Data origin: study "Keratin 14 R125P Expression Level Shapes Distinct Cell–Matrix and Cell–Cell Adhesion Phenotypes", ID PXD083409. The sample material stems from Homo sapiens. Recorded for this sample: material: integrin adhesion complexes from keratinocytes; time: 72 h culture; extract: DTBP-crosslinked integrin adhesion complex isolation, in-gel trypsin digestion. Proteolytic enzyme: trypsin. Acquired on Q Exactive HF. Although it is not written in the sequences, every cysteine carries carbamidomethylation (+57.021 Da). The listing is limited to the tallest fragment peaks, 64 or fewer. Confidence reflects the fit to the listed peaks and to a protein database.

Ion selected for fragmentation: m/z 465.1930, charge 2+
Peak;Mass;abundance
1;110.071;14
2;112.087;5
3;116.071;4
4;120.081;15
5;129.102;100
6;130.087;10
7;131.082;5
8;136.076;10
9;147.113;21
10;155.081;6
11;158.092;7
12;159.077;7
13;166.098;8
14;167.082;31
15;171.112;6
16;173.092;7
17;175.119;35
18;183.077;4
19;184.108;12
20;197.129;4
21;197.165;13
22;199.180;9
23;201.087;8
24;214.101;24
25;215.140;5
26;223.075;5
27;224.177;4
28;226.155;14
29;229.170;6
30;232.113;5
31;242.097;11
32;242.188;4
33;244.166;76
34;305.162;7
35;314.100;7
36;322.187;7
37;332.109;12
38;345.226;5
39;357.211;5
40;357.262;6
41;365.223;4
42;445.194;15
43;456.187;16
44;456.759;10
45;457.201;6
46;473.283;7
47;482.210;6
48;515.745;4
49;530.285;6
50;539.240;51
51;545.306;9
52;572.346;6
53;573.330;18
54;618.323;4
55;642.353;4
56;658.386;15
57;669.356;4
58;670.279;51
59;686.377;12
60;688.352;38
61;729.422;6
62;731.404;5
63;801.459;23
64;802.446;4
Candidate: QMMGCFR
Confidence in the match: confident, 99%
Monoisotopic mass: 928.3717 Da
Mass error: -0.3 ppm
Bond coverage: 5 of 6
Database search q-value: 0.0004
Protein: Cathepsin L2 (CTSV, O60911)
Position in protein: 90-96
Protein's organism: Homo sapiens
Precursor neutral mass: 928.371 Da
Stretches of unproven order: Q1-M2
Ion assignments: 112.087 immonium R-NH3; 120.081 immonium F; 158.092 y1-NH3; 175.119 y1; 232.113 a2; 242.097 b2-H2O; 305.162 y2-NH3; 322.187 y2; 456.187 prec-H2O 2+; 482.210 y3; 539.240 y4; 670.279 y5